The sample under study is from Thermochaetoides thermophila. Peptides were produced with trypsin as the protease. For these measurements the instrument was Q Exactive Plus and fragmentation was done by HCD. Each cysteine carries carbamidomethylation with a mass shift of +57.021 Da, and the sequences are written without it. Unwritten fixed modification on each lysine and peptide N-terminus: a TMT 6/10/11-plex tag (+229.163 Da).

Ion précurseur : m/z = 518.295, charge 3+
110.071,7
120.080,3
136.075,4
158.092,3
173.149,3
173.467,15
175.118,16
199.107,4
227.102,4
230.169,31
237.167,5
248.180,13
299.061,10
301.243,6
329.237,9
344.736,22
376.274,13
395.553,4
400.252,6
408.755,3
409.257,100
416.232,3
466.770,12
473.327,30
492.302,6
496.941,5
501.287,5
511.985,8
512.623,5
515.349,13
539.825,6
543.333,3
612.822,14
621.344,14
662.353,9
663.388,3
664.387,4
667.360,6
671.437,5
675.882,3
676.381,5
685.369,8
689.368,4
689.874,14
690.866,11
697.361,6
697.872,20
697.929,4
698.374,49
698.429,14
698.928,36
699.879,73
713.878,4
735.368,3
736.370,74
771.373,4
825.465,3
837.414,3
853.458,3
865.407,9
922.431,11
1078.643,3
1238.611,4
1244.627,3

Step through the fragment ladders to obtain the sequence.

A neutral mass of 1551.863 Da follows from the precursor at m/z 518.295 with charge 3+.

b series | from N-terminus | start H+ (1.007):
b1 329.237: +328.230 = V with the terminal +229.16
b2 492.302: +163.065 = Y
b3 621.344: +129.042 = E
b4 736.370: +115.026 = D
b5 865.407: +129.037 = E
b6 922.431: +57.024 = G
From the final b ion to the whole peptide (MH+ minus water): 612.43 = a stretch that the mass alone does not identify

That gives VYEDEG{612.43}; these steps do not settle the rest.

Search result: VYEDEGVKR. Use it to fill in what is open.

The gap of 612.43 is VK(tmt)R, calculated 612.427.
The peptide's calculated mass is 1551.866 Da.

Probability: 99%
Peak labels: 175.118 y1, 344.736 y4^2, 409.257 y5^2, 466.770 y6^2, 612.822 y8^2, 329.237 b1, 492.302 b2, 621.344 b3, 736.370 b4, 865.407 b5, 922.431 b6, 158.092 y1-NH3, 515.349 y2-NH3, 671.437 y4-NH3, 400.252 y5-H2O^2, 301.243 a1, 837.414 a5, 512.623 p-NH3^3, 136.075 imm(Y), 230.169 whole tag